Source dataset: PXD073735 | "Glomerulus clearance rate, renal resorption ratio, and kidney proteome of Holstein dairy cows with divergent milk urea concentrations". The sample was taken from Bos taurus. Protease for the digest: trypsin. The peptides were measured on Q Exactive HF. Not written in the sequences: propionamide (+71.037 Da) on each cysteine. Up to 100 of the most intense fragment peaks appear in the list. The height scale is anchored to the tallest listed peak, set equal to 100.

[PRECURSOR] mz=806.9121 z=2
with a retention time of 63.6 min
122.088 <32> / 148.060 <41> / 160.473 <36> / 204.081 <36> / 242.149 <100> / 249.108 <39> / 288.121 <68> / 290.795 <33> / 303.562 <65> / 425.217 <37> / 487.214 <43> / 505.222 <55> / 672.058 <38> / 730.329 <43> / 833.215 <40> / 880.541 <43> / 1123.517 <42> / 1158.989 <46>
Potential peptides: {"LQLASLEAGPGAAGAGTE": "good"}
Formula: C68H113N19O26
Precursor error: -0.5 ppm
Cleavages seen: 5 of 17
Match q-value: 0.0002
From protein: Transmembrane protein 238 (TMEM238, A0AAA9T191)
Position in protein: 162-179
Taxon: Bos taurus
Observed mass: 1611.810 Da
Residues whose order the peaks leave open: L1-Q2, L3-G9, P10-A12, A13-G16
Explained peaks: y1 at 148.060; b2 at 242.149; y2 at 249.108; y3-H2O at 288.121; y6-H2O at 487.214; y6 at 505.222; y9 at 730.329